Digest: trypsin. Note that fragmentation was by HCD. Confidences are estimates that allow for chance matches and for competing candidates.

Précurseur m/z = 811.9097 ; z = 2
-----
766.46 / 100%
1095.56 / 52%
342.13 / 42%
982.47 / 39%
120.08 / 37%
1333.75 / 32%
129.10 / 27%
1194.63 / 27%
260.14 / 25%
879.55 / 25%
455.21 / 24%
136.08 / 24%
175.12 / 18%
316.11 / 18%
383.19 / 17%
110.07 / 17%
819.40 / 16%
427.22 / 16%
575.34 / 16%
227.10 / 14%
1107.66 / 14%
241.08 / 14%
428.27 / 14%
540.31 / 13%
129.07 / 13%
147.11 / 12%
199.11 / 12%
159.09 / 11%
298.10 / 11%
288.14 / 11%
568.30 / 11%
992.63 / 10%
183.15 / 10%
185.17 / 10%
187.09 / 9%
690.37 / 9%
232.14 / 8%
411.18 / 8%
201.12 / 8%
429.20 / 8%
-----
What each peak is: 136.08 is imm Y; 175.12 is y1; 232.14 is y2; 241.08 is b2-H2O; 298.10 is b3-H2O; 316.11 is b3; 411.18 is b4-H2O; 429.20 is b4; 575.34 is y5; 690.37 is y6; 819.40 is y7; 982.47 is y8; 1095.56 is y9; 1194.63 is y10
Putative peptide: EEGLVLYEDMVLGR (confidence 0.99)
Mods: none
Calculated monoisotopic mass: 1621.8022 Da
Precursor mass error: +1.7 ppm
Cleavages seen: 9 of 13
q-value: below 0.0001
Measured neutral mass: 1621.805 Da
Probably co-isolated: TWPEDIIPLQPVGR/2 at m/z 810.94, with 288.14 is b2; 766.46 is y7; 879.55 is y8; 992.63 is y9; 1107.66 is y10; 1333.75 is y12